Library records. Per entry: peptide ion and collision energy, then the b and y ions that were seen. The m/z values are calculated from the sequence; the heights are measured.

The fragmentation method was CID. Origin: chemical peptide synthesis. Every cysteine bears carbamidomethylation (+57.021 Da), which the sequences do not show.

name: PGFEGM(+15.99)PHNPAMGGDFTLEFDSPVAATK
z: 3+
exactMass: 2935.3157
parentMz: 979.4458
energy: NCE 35
ions:
  302.15: 2  # b3
  319.20: 4  # y3
  337.20: 1  # y7²⁺
  390.23: 8  # y4
  394.71: 1  # y8²⁺
  431.19: 9  # b4
  435.18: 1  # b8²⁺
  468.25: 2  # y9²⁺
  488.21: 2  # b5
  489.30: 4  # y5
  492.21: 5  # b9²⁺
  540.73: 2  # b10²⁺
  576.25: 7  # b11²⁺
  586.36: 15  # y6
  589.31: 3  # y11²⁺
  635.25: 9  # b6
  641.77: 8  # b12²⁺
  670.28: 8  # b13²⁺
  673.39: 42  # y7
  713.37: 3  # y13²⁺
  732.30: 4  # b7
  756.31: 57  # b15²⁺
  788.41: 51  # y8
  799.39: 6  # y15²⁺
  829.84: 39  # b16²⁺
  869.36: 39  # b8
  880.36: 43  # b17²⁺
  893.42: 9  # y17²⁺
  928.94: 9  # y18²⁺
  935.48: 100  # y9
  936.91: 65  # b18²⁺
  983.40: 9  # b9
  1001.43: 54  # b19²⁺
  1034.49: 13  # y20²⁺
  1064.53: 97  # y10
  1074.96: 33  # b20²⁺
  1080.46: 3  # b10
  1103.02: 3  # y21²⁺
  1132.47: 57  # b21²⁺
  1151.49: 45  # b11
  1151.54: 45  # y22²⁺
  1175.99: 12  # b22²⁺
  1177.61: 61  # y11
  1224.52: 5  # b23²⁺
  1253.57: 19  # y24²⁺
  1274.05: 22  # b24²⁺
  1278.66: 42  # y12
  1282.53: 12  # b12
  1309.57: 20  # b25²⁺
  1339.56: 7  # b13
  1345.09: 27  # b26²⁺
  1391.63: 5  # y26²⁺
  1395.61: 8  # b27²⁺
  1396.58: 5  # b14
  1420.14: 2  # y27²⁺
  1425.73: 25  # y13
  1511.60: 6  # b15
  1540.75: 5  # y14
  1597.77: 5  # y15
  1654.80: 13  # y16
  1658.67: 5  # b16
  1759.72: 1  # b17
  1785.84: 3  # y17
  1872.80: 1  # b18
  1953.93: 1  # y19

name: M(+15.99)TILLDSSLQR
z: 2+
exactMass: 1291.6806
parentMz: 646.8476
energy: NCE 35
ions:
  175.12: 1  # y1
  249.09: 26  # b2
  303.18: 8  # y2
  353.18: 2  # y6²⁺
  362.17: 42  # b3
  416.26: 16  # y3
  466.26: 4  # y8²⁺
  475.26: 28  # b4
  503.29: 27  # y4
  522.81: 5  # y9²⁺
  573.33: 9  # y10²⁺
  588.34: 24  # b5
  590.33: 45  # y5
  703.37: 42  # b6
  705.35: 90  # y6
  790.40: 18  # b7
  818.44: 90  # y7
  877.43: 8  # b8
  931.52: 100  # y8
  990.52: 4  # b9
  1044.60: 24  # y9
  1118.58: 6  # b10
  1145.65: 3  # y10

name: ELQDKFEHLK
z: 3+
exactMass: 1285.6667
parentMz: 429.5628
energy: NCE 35
ions:
  147.11: 9  # y1
  199.13: 14  # y3²⁺
  243.13: 5  # b2
  260.20: 11  # y2
  263.65: 2  # y4²⁺
  337.19: 21  # y5²⁺
  371.19: 1  # b3
  381.20: 3  # b6²⁺
  397.26: 18  # y3
  401.23: 70  # y6²⁺
  445.72: 1  # b7²⁺
  458.75: 100  # y7²⁺
  486.22: 2  # b4
  514.25: 62  # b8²⁺
  522.78: 53  # y8²⁺
  526.30: 23  # y4
  570.79: 24  # b9²⁺
  579.32: 4  # y9²⁺
  614.31: 2  # b5
  673.37: 7  # y5
  761.38: 1  # b6
  890.43: 1  # b7

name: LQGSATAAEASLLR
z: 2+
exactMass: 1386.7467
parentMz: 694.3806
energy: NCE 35
ions:
  242.15: 16  # b2
  288.20: 5  # y2
  299.17: 5  # b3
  380.22: 1  # y7²⁺
  386.20: 3  # b4
  401.29: 8  # y3
  415.74: 1  # y8²⁺
  457.24: 6  # b5
  466.26: 1  # y9²⁺
  488.32: 20  # y4
  545.30: 3  # y11²⁺
  558.29: 5  # b6
  559.36: 26  # y5
  573.81: 2  # y12²⁺
  629.33: 18  # b7
  637.84: 12  # y13²⁺
  688.40: 16  # y6
  700.36: 1  # b8
  759.44: 55  # y7
  829.41: 6  # b9
  830.47: 47  # y8
  900.44: 7  # b10
  931.52: 56  # y9
  987.47: 3  # b11
  1002.56: 22  # y10
  1089.59: 12  # y11
  1100.56: 3  # b12
  1146.61: 100  # y12
  1213.64: 4  # b13
  1274.67: 1  # y13

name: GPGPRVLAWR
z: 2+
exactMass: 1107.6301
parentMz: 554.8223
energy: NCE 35
ions:
  155.08: 1  # b2
  175.12: 16  # y1
  212.10: 2  # b3
  233.13: 1  # b5²⁺
  309.16: 1  # b4
  339.21: 1  # b7²⁺
  361.20: 6  # y2
  374.73: 2  # b8²⁺
  432.24: 8  # y3
  449.27: 7  # y7²⁺
  465.26: 4  # b5
  467.77: 9  # b9²⁺
  477.79: 9  # y8²⁺
  526.31: 14  # y9²⁺
  545.32: 100  # y4
  564.33: 2  # b6
  644.39: 13  # y5
  677.41: 14  # b7
  748.45: 37  # b8
  800.49: 1  # y6
  897.54: 1  # y7
  934.53: 52  # b9
  954.56: 1  # y8

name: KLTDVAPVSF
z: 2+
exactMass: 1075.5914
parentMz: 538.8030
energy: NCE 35
ions:
  166.09: 17  # y1
  242.19: 2  # b2
  253.12: 57  # y2
  279.17: 1  # b5²⁺
  314.69: 1  # b6²⁺
  343.23: 3  # b3
  352.19: 1  # y3
  363.21: 3  # b7²⁺
  412.75: 3  # b8²⁺
  449.24: 84  # y4
  456.26: 28  # b9²⁺
  458.26: 3  # b4
  520.28: 74  # y5
  557.33: 69  # b5
  619.34: 3  # y6
  628.37: 97  # b6
  725.42: 3  # b7
  734.37: 3  # y7
  824.49: 100  # b8
  835.42: 3  # y8
  911.52: 50  # b9
  948.50: 1  # y9

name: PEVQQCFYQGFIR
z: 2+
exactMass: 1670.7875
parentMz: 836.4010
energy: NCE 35
ions:
  288.20: 8  # y2
  326.17: 14  # b3
  392.21: 1  # y6²⁺
  435.27: 7  # y3
  454.23: 23  # b4
  492.29: 55  # y4
  582.29: 20  # b5
  620.35: 37  # y5
  723.35: 20  # y11²⁺
  742.32: 10  # b6
  783.41: 61  # y6
  889.39: 15  # b7
  930.48: 50  # y7
  1052.45: 15  # b8
  1090.51: 100  # y8
  1180.51: 21  # b9
  1218.57: 82  # y9
  1237.53: 4  # b10
  1346.63: 50  # y10
  1384.60: 10  # b11
  1445.70: 29  # y11
  1497.68: 18  # b12
  1574.74: 2  # y12

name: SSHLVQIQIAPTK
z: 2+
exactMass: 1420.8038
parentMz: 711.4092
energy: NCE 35
ions:
  248.16: 2  # y2
  312.13: 21  # b3
  329.20: 3  # y6²⁺
  345.21: 32  # y3
  383.22: 1  # b7²⁺
  416.25: 28  # y4
  425.21: 25  # b4
  447.25: 2  # b8²⁺
  499.31: 5  # y9²⁺
  503.79: 3  # b9²⁺
  524.28: 30  # b5
  529.33: 14  # y5
  539.31: 4  # b10²⁺
  555.85: 4  # y10²⁺
  624.38: 100  # y11²⁺
  638.36: 16  # b12²⁺
  652.34: 18  # b6
  657.39: 28  # y6
  765.43: 19  # b7
  770.48: 21  # y7
  893.48: 18  # b8
  898.54: 60  # y8
  997.60: 82  # y9
  1006.57: 32  # b9
  1077.61: 49  # b10
  1110.69: 37  # y10
  1174.66: 1  # b11
  1247.75: 1  # y11
  1275.71: 37  # b12

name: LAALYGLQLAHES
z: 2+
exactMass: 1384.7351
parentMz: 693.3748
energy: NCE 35
ions:
  235.09: 1  # y2
  256.17: 16  # b3
  369.25: 12  # b4
  372.15: 48  # y3
  399.21: 1  # y7²⁺
  443.19: 23  # y4
  509.25: 4  # y9²⁺
  532.31: 29  # b5
  556.27: 37  # y5
  565.80: 4  # y10²⁺
  576.33: 6  # b11²⁺
  589.33: 13  # b6
  601.31: 9  # y11²⁺
  636.83: 1  # y12²⁺
  640.85: 34  # b12²⁺
  684.33: 18  # y6
  702.42: 7  # b7
  797.42: 18  # y7
  830.48: 29  # b8
  854.44: 100  # y8
  943.56: 24  # b9
  1014.60: 60  # b10
  1017.50: 78  # y9
  1130.58: 12  # y10
  1151.66: 7  # b11
  1201.62: 14  # y11
  1272.66: 1  # y12
  1280.70: 1  # b12

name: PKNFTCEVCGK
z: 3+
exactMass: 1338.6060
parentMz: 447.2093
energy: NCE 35
ions:
  147.11: 2  # y1
  182.59: 1  # y3²⁺
  204.13: 9  # y2
  226.15: 8  # b2
  232.12: 4  # y4²⁺
  244.14: 2  # b4²⁺
  294.66: 10  # b5²⁺
  296.64: 2  # y5²⁺
  340.20: 6  # b3
  364.16: 42  # y3
  374.68: 22  # b6²⁺
  376.66: 43  # y6²⁺
  427.18: 22  # y7²⁺
  439.20: 17  # b7²⁺
  463.23: 74  # y4
  487.27: 7  # b4
  488.73: 7  # b8²⁺
  500.71: 8  # y8²⁺
  557.74: 9  # y9²⁺
  568.75: 5  # b9²⁺
  588.31: 16  # b5
  592.28: 100  # y5
  597.26: 4  # b10²⁺
  621.78: 62  # y10²⁺
  748.34: 3  # b6
  752.31: 67  # y6
  853.35: 5  # y7
  877.39: 4  # b7
  976.46: 2  # b8
  1000.42: 1  # y8
  1114.47: 1  # y9

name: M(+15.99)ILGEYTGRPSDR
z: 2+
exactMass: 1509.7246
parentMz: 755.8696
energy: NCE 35
ions:
  261.13: 10  # b2
  290.15: 8  # y2
  344.18: 5  # y6²⁺
  374.21: 17  # b3
  377.18: 2  # y3
  431.23: 3  # b4
  474.23: 78  # y4
  476.24: 48  # y8²⁺
  519.26: 3  # b9²⁺
  540.76: 4  # y9²⁺
  560.27: 9  # b5
  569.27: 19  # y10²⁺
  611.30: 14  # b11²⁺
  625.81: 20  # y11²⁺
  630.33: 9  # y5
  668.81: 8  # b12²⁺
  682.35: 56  # y12²⁺
  687.35: 16  # y6
  788.40: 9  # y7
  824.39: 12  # b7
  951.46: 16  # y8
  1037.51: 37  # b9
  1080.51: 4  # y9
  1134.56: 1  # b10
  1137.53: 7  # y10
  1221.59: 2  # b11
  1250.61: 3  # y11
  1336.62: 100  # b12
  1363.70: 9  # y12

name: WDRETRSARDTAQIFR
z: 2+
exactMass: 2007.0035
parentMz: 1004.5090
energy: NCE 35
ions:
  435.27: 1  # y3
  458.21: 4  # b3
  501.74: 1  # b8²⁺
  563.33: 1  # y4
  582.81: 1  # y10²⁺
  587.26: 6  # b4
  634.37: 2  # y5
  637.31: 1  # b10²⁺
  687.83: 1  # b11²⁺
  688.30: 1  # b5
  711.38: 1  # y12²⁺
  735.41: 50  # y6
  775.91: 13  # y13²⁺
  787.38: 1  # b13²⁺
  844.41: 28  # b6
  850.44: 17  # y7
  853.96: 100  # y14²⁺
  911.47: 2  # y15²⁺
  917.45: 92  # b15²⁺
  931.44: 2  # b7
  1077.58: 2  # y9
  1158.58: 10  # b9
  1164.61: 5  # y10
  1273.60: 12  # b10
  1320.71: 1  # y11
  1421.76: 4  # y12
  1550.80: 1  # y13
  1833.90: 1  # b15

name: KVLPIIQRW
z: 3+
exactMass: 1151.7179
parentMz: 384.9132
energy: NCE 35
ions:
  171.13: 1  # b3²⁺
  181.10: 1  # y2²⁺
  205.10: 6  # y1
  219.66: 4  # b4²⁺
  228.17: 1  # b2
  245.13: 11  # y3²⁺
  276.20: 10  # b5²⁺
  301.67: 54  # y4²⁺
  332.74: 49  # b6²⁺
  341.25: 10  # b3
  358.22: 1  # y5²⁺
  361.20: 12  # y2
  396.77: 5  # b7²⁺
  406.74: 7  # y6²⁺
  438.31: 37  # b4
  463.28: 2  # y7²⁺
  474.82: 14  # b8²⁺
  489.26: 100  # y3
  551.39: 98  # b5
  602.34: 52  # y4
  664.48: 7  # b6
  715.42: 1  # y5
  812.48: 1  # y6

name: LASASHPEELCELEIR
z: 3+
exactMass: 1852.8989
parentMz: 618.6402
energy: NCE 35
ions:
  175.12: 1  # y1
  185.13: 2  # b2
  209.13: 1  # y3²⁺
  265.67: 1  # y4²⁺
  272.16: 1  # b3
  284.15: 1  # b6²⁺
  288.20: 4  # y2
  330.19: 1  # y5²⁺
  343.20: 1  # b4
  397.20: 1  # b8²⁺
  410.21: 4  # y6²⁺
  417.25: 7  # y3
  430.23: 1  # b5
  461.72: 2  # b9²⁺
  466.75: 2  # y7²⁺
  518.26: 7  # b10²⁺
  530.33: 10  # y4
  531.27: 3  # y8²⁺
  567.29: 6  # b6
  595.79: 6  # y9²⁺
  598.27: 15  # b11²⁺
  644.32: 7  # y10²⁺
  659.37: 15  # y5
  662.80: 5  # b12²⁺
  712.85: 3  # y11²⁺
  719.34: 3  # b13²⁺
  756.36: 8  # y12²⁺
  783.86: 3  # b14²⁺
  791.88: 6  # y13²⁺
  793.38: 1  # b8
  819.40: 9  # y6
  835.40: 100  # y14²⁺
  840.40: 1  # b15²⁺
  870.91: 14  # y15²⁺
  922.43: 2  # b9
  932.49: 1  # y7
  1035.51: 2  # b10
  1061.53: 2  # y8
  1195.54: 1  # b11
  1287.62: 1  # y10
  1324.58: 1  # b12